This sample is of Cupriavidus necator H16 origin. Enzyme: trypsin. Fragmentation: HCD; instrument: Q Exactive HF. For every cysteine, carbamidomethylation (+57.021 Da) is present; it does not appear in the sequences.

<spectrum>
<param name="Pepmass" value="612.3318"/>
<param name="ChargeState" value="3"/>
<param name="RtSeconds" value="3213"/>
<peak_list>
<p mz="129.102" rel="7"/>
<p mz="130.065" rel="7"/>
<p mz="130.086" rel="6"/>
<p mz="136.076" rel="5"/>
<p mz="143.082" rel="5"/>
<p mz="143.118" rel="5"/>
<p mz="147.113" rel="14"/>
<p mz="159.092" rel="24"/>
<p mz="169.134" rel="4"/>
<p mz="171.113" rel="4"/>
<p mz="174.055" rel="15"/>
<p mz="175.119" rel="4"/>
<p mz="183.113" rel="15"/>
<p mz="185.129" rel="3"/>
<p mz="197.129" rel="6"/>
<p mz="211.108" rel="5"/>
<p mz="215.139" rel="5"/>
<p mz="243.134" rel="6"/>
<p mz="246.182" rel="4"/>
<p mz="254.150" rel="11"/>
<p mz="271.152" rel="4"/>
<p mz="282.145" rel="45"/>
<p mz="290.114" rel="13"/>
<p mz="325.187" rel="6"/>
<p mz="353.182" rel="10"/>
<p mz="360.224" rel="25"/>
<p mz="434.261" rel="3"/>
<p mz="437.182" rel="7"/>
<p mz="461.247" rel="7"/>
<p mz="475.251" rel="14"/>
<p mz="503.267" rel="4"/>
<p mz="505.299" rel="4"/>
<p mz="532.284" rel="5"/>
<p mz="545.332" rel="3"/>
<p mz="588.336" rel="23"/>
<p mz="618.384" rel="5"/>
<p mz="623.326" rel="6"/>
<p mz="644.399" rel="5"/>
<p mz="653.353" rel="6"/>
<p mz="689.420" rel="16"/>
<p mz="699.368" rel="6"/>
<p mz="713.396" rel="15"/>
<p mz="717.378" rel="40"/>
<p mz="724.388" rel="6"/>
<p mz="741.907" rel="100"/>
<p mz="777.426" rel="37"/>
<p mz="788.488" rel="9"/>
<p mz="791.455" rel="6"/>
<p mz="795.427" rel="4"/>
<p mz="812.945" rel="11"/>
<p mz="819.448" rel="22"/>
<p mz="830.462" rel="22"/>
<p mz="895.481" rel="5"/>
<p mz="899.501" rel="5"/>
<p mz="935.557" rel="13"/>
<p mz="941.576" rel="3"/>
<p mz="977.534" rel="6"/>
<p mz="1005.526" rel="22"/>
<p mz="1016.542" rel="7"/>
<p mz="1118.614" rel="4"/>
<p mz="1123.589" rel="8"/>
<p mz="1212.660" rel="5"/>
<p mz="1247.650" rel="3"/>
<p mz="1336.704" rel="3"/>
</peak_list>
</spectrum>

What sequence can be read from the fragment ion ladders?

The precursor's neutral mass is 1833.974 Da, given m/z 612.3318 and charge 3+.

With water plus a proton (19.018) as the starting point, the y ladder from the C-terminus reads:
y1 147.113: +128.095 = K
y2 246.182: +99.069 = V
y? 360.224: +114.042 = a gap consistent with N, or G + G
y? 475.251: +115.027 = D
y? 588.336: +113.085 = L/I
y? 717.378: +129.042 = E
y? 830.462: +113.084 = L/I
y? 1016.542: +186.080 = W
y? 1212.660: +196.118 = perhaps P + V (order unknown)
The last y ion falls 622.32 short of MH+, which corresponds to a gap, not read here

Series: b; read from: N-terminus; start: a proton (1.007):
b? 211.108: +210.101 = a gap, not read here
b? 282.145: +71.037 = A
b? 353.182: +71.037 = A
b? 623.326: +270.144 = perhaps N + R (order unknown)
b? 819.448: +196.122 = perhaps P + V (order unknown)
b? 1005.526: +186.078 = W
b? 1118.614: +113.088 = L/I
b? 1247.650: +129.036 = E

Result: [210.101 Da]AA[270.144 Da][196.122 Da]WLELD[114.042 Da]VK, incomplete where a mass is shown. Read L as L or I.

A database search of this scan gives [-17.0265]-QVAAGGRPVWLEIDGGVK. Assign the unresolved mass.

[-17.0265]-QV accounts for the 210.101 gap (calc. 210.100).
GGR accounts for the 270.144 gap (calc. 270.144).
PV accounts for the 196.122 gap (calc. 196.121).
GG accounts for the 114.042 gap (calc. 114.043).
Total: 1833.974 Da calculated, 1833.974 Da from the precursor.

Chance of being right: 99%
Fragment matches: y1-H2O 129.10, y1-NH3 130.09, AA internal 143.08, VA-CO internal 143.12, y1 147.11, imm. W 159.09, PV-CO internal 169.13, VA internal 171.11, a2 183.11, PV internal 197.13, b2 211.11, LE-CO internal 215.14, LE internal 243.13, y2 246.18, a3 254.15, GGR internal 271.15, b3 282.15, a4 325.19, b4 353.18, y4 360.22, y5 475.25, b10 2+ 503.27, y6 588.34, b7 623.33, y7-H2O 699.37, y13 2+ 713.40, y7 717.38, y14 2+ 741.91, y15 2+ 777.43, a9 791.46, y16 2+ 812.95, b9 819.45, y8 830.46, a10 977.53, b10 1005.53, y9 1016.54, b11 1118.61, y11 1212.66, b12 1247.65